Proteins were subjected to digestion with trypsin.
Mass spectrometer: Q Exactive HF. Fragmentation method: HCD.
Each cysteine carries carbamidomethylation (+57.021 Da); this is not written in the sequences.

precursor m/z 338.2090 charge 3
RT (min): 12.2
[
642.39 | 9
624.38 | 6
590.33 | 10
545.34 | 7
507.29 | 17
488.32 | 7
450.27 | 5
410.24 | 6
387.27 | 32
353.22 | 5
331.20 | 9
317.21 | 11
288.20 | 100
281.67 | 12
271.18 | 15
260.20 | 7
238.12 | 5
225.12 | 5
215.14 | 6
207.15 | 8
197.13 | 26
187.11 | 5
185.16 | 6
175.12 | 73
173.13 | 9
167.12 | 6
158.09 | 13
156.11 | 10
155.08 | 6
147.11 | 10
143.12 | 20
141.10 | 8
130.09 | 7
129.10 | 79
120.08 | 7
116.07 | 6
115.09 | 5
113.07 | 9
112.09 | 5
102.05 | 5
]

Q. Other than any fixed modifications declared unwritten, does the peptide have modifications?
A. None.

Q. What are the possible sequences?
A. ELKPGTVLR (99%)

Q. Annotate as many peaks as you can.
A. 102.05 [a1]; 112.09 [Imm-R-NH3]; 155.08 [internal PG]; 158.09 [y1-NH3]; 175.12 [y1]; 215.14 [a2]; 225.12 [b2-H2O]; 271.18 [y2-NH3]; 288.20 [y2]; 353.22 [b3-H2O]; 387.27 [y3]; 450.27 [b4-H2O]; 488.32 [y4]; 507.29 [b5-H2O]; 545.34 [y5]; 624.38 [y6-H2O]; 642.39 [y6]

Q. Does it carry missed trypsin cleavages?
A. None present.

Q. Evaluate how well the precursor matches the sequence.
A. Error in ppm: -2.5 (calculated m/z 338.2098).

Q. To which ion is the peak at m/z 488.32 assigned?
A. Identity of m/z 488.32: y4 - the last 4 residues (TVLR), charge 1+.